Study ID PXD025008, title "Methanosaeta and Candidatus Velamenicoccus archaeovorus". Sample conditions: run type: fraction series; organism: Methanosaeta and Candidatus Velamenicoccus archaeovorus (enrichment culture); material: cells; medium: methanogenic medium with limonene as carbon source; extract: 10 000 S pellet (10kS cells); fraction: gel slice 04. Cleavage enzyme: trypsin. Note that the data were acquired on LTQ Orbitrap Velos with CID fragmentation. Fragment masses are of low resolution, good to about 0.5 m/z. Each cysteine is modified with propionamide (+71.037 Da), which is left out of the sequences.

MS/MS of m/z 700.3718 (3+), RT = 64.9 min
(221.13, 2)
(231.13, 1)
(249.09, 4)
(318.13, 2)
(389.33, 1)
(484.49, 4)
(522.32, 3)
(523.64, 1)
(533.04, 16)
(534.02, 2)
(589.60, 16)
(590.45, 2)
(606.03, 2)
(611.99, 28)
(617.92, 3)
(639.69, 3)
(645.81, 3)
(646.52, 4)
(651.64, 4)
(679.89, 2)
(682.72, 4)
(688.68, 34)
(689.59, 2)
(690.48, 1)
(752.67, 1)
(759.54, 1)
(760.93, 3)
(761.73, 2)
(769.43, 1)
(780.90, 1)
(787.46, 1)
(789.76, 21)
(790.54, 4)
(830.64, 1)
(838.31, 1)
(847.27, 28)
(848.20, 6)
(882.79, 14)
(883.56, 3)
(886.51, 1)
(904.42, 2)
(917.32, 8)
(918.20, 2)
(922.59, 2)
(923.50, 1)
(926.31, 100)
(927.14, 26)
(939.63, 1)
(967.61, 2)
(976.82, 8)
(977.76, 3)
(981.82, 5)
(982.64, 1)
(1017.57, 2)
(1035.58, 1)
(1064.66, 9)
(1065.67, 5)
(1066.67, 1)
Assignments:
484.49	y9²⁺
1064.66	y10
533.04	y10²⁺
589.60	y11²⁺
760.93	y14²⁺
789.76	y15²⁺
847.27	y16²⁺
882.79	y17²⁺
926.31	y18²⁺
617.92	y18³⁺
651.64	y19³⁺
249.09	b2
522.32	b5
922.59	b9
917.32	y18-H2O²⁺
923.50	b9 iso1
1065.67	y10 iso1
Call: FTSADGETLLPHALISIEGK
Match probability: 99%
Alternative assignments: nothing close
Chemical formula: C94H151N23O31; Precursor mass error: -0.5 ppm; Matched intensity: 58%; Bonds covered: 9 of 19; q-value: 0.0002; Residues the ladder does not order: E7-L9, H12-K20